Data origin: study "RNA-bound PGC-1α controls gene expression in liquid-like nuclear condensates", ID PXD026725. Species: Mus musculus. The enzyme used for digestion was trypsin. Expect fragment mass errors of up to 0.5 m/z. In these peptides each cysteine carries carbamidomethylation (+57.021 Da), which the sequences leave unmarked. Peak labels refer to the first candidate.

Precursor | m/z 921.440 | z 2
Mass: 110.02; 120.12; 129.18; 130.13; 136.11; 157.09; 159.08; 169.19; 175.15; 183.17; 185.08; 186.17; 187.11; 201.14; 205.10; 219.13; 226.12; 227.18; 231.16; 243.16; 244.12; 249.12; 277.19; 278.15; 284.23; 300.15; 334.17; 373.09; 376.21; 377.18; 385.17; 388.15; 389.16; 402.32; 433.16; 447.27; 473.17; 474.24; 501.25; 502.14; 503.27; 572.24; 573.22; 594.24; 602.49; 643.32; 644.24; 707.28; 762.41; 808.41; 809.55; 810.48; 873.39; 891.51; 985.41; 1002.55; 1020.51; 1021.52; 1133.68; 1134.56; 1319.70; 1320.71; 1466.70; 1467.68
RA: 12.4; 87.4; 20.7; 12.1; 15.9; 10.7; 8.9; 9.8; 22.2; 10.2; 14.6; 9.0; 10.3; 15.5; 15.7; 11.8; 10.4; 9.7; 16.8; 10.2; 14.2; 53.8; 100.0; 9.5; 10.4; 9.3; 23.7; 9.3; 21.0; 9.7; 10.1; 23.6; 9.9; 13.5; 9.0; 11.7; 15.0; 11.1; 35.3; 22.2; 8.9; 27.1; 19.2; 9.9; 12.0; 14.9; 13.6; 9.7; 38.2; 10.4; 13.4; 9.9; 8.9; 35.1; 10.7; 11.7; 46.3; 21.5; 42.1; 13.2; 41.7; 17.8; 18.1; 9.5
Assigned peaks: 157.09 is y1-H2O+ | 175.15 is y1+ | 249.12 is a2+ | 277.19 is b2+ | 376.21 is b3+ | 385.17 is y3-NH3+ | 402.32 is y3+ | 501.25 is y4+ | 602.49 is y5+ | 762.41 is y6+ | 891.51 is y7+ | 1020.51 is y8+ | 1021.52 is y8+ M+1 | 1133.68 is y9+ | 1134.56 is y9+ M+1 | 1319.70 is y11+ | 1320.71 is y11+ M+1 | 1466.70 is y12+ | 1467.68 is y12+ M+1
ID: FEVFGEIEECTVNLR [99%]
Chemical formula: C81H124N20O27S
Calculated mass: 1840.8666 Da
Intensity explained: 46%
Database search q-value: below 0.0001
Protein match: Peroxisome proliferator-activated receptor gamma coactivator 1-alpha (Ppargc1a, O70343)
Neutral mass: 1840.865 Da
Order not fixed by the main ion series: F1-E2, G5-E6, N13-L14